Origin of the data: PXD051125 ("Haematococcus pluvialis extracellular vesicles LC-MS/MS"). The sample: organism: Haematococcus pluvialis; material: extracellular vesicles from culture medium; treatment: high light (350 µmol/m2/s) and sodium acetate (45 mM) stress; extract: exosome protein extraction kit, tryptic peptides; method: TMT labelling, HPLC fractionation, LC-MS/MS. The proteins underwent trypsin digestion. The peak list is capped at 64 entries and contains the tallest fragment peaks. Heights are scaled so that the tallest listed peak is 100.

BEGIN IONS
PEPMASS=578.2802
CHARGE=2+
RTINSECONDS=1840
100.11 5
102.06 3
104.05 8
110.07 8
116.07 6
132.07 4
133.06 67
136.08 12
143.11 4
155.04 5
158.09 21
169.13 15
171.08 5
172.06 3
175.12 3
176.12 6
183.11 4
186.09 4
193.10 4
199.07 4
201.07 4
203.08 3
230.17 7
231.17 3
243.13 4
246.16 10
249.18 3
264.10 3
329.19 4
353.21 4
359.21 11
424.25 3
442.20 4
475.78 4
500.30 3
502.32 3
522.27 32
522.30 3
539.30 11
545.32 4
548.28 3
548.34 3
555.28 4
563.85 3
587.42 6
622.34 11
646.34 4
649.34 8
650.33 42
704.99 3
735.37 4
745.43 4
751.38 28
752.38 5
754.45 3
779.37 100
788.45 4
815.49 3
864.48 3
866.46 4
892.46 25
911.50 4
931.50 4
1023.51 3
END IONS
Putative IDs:
1) [TMT6plex]-EYQELMN	90%
Modified residues: a TMT 6/10/11-plex tag on the N-terminus
Elemental formula: C47[13C]4H79N10[15N]O17S
Monoisotopic mass: 1154.5481 Da
Error: -1.9 ppm
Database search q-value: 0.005
Observed mass: 1154.546 Da
Order not fixed by the main ion series: none
Labelled peaks:
mz,ion
133.06,y1
264.10,y2
359.21,b1
522.27,b2
650.33,b3
779.37,b4
892.46,b5
1023.51,b6
622.34,a3
751.38,a4
243.13,internal EL
102.06,imm(E)
104.05,imm(M)
136.08,imm(Y)